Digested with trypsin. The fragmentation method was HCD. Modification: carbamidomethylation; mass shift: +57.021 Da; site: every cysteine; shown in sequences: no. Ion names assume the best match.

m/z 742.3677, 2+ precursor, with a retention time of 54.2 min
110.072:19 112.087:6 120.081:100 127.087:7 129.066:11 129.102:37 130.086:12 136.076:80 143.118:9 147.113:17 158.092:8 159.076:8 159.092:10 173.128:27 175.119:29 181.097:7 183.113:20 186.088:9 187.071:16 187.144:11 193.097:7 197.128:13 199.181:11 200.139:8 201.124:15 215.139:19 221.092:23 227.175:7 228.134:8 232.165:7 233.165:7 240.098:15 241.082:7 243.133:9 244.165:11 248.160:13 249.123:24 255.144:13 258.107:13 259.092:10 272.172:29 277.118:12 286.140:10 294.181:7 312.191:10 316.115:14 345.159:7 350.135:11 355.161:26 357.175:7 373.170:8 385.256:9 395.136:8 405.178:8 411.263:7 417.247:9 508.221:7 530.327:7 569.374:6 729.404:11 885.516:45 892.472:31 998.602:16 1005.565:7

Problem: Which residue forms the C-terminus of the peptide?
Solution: That is arginine (R).

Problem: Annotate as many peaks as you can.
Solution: 175.12 y(1) +R, 272.17 y(2) +P, 385.26 y(3) +I, 569.37 y(5) +AI, 729.40 y(6) +C, 892.47 y(7) +Y, 1005.57 y(8) +I, 221.09 b(2) +YG, 350.14 b(3) +E, 158.09 y(1)-NH3, 255.14 y(2)-NH3, 193.10 a(2), 316.12 int(GEE), 345.16 int(CAI), 395.14 int(YCA), 508.22 int(IYCA), 112.09 Imm-R-NH3, 136.08 Imm-Y

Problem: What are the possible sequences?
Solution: YGEEIYCAIIPR
Probability: 99%